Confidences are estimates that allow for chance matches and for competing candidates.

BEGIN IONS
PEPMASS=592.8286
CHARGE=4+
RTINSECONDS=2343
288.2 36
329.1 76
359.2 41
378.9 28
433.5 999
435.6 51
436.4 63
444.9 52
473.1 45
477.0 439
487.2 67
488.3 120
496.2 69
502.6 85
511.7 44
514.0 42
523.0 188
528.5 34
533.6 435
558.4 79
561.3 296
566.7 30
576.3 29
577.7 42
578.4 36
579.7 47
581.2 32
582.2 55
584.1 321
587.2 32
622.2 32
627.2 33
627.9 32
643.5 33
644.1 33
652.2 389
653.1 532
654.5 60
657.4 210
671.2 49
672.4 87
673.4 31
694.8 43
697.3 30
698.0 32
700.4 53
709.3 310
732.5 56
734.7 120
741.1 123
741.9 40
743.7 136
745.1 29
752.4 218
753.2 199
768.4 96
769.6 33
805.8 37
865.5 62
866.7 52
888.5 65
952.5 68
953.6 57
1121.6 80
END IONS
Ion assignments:
288.2	y2+
359.2	y3+
487.2	y4+
558.4	y5+
768.4	y7+
865.5	y8+
433.5	y8++
952.5	y9+
477.0	y9++
533.6	y10++
741.1	y14++
672.4	b4+
888.5	b6+
488.3	b7++
652.2	b10++
709.3	b11++
752.4	b12++
743.7	b12-H2O++
673.4	b4+ M+1
769.6	y7+ M+1
Possible sequences:
#1 [+229.1629]-ALEESESSQLISPPLAQAIR (prob. 99%)
PTMs: a TMT 6/10/11-plex tag on the N-terminus; Chemical formula: C100[13C]4H175N26[15N]O35; Mass error: +0.2 ppm; Cleavages seen: 11 of 19; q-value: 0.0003; Order not shown by the fragments: A1-E4, S5-E6, S8-L10, P14-L15, I19-R20

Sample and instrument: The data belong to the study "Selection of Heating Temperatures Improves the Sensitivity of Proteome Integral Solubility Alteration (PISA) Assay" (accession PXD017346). Source species: Homo sapiens. Sample conditions: material: cell line lysate. The proteins had been digested by trypsin. The instrument in this experiment was Orbitrap Fusion; ions were fragmented by CID. Fragment tolerance: 0.5 m/z.